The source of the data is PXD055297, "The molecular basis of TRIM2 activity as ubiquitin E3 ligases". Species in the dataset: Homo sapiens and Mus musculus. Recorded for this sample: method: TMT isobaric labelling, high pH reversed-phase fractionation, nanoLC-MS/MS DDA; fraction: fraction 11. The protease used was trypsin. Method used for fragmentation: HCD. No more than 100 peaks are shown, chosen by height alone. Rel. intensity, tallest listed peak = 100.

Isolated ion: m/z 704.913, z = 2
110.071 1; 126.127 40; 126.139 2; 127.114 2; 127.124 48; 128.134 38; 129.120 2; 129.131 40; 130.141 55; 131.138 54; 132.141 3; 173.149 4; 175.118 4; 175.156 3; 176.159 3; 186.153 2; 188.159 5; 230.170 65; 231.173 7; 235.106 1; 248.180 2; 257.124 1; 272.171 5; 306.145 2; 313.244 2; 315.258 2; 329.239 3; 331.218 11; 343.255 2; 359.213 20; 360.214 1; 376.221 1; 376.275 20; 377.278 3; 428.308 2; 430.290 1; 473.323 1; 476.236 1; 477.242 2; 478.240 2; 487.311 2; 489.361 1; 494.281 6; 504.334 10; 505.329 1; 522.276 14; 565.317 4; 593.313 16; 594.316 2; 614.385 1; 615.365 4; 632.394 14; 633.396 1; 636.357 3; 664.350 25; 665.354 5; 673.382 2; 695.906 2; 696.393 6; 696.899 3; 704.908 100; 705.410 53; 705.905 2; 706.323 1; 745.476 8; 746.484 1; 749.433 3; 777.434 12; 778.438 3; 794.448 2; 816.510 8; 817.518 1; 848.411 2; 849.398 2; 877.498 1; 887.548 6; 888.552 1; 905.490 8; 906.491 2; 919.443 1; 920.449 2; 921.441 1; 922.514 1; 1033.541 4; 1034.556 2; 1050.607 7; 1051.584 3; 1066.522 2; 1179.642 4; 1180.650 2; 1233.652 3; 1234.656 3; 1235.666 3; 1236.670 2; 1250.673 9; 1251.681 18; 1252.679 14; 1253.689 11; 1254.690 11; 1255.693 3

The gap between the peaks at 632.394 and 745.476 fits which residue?
The spacing comes out at 113.082. That corresponds to leucine or isoleucine (L/I), residue mass 113.084.

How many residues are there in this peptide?
It has 8 residues.

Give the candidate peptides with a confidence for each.
(+229.16)-EYAAIQQK(+229.16)
Estimated confidence: 99%

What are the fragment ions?
230.170 cleaved tag, 130.141 reporter ion, 131.138 reporter ion, 127.124 reporter ion, 126.127 reporter ion, 129.131 reporter ion, 128.134 reporter ion, 664.350 b4+, 376.275 y1+, 359.213 b1+, 593.313 b3+, 632.394 y3+, 522.276 b2+, 777.434 b5+, 331.218 a1+, 504.334 y2+, 905.490 b6+, 816.510 y5+, 745.476 y4+, 1050.607 y7+, 231.173 cleaved tag isotope, 887.548 y6+, 494.281 a2+, 665.354 b4+ isotope, 1033.541 b7+, 565.317 a3+, 615.365 y3-NH3+, 377.278 y1+ isotope, 636.357 a4+, 132.141 reporter ion isotope, 778.438 b5+ isotope, 749.433 a5+, 487.311 y2-NH3+, 906.491 b6+ isotope, 594.316 b3+ isotope, 695.906 parent-H2O++, 306.145 internal YAA, 888.552 y6+ isotope, 614.385 y3-H2O+, 633.396 y3+ isotope, 877.498 a6+, 817.518 y5+ isotope, 746.484 y4+ isotope, 235.106 internal YA, 360.214 b1+ isotope, 257.124 internal QQ

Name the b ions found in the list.
b1, b2, b3, b4, b5, b6 and b7.

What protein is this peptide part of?
TBC1 domain family, member 16 (Tbc1d16, A2ABG4, Mus musculus), residues 460 to 467.

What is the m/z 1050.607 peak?
Ion: y7+. m/z: 1050.607. Corresponds to the last 7 residues (YAAIQQK), charge 1+.